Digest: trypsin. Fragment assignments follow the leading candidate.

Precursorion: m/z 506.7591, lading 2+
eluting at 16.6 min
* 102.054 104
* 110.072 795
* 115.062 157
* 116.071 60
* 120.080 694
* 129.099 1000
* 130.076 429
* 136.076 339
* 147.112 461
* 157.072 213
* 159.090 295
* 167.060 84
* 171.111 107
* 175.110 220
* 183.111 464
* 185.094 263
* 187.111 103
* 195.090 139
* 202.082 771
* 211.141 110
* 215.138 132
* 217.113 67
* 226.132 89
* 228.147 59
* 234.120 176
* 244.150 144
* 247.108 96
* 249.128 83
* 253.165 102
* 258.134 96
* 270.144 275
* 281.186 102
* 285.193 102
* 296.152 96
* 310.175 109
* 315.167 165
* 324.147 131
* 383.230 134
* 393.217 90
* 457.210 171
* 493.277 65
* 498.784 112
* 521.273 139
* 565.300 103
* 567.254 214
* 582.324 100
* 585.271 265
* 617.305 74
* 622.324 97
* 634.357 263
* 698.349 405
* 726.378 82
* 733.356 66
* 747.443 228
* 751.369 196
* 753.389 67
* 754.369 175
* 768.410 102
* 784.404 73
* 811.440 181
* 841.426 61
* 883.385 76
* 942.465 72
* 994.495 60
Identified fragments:
| m/z | ion |
|---|---|
| 147.112 | y1 +K |
| 310.175 | y2 +Y |
| 457.210 | y3 +M(ox) |
| 585.271 | y4 +Q |
| 698.349 | y5 +L |
| 811.440 | y6 +L |
| 202.082 | b2 +SN |
| 315.167 | b3 +L |
| 521.273 | y4-CH4SO |
| 567.254 | y4-H2O |
| 634.357 | y5-CH4SO |
| 747.443 | y6-CH4SO |
| 136.076 | imm(Y) |
Call: SNLLQM(ox)YK, 0.99
Elemental formula: C44H73N11O14S | Explained intensity: 30% | Bonds covered: 6 of 7 | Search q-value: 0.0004 | Measured neutral mass: 1011.504 Da | Stretches of unproven order: S1-N2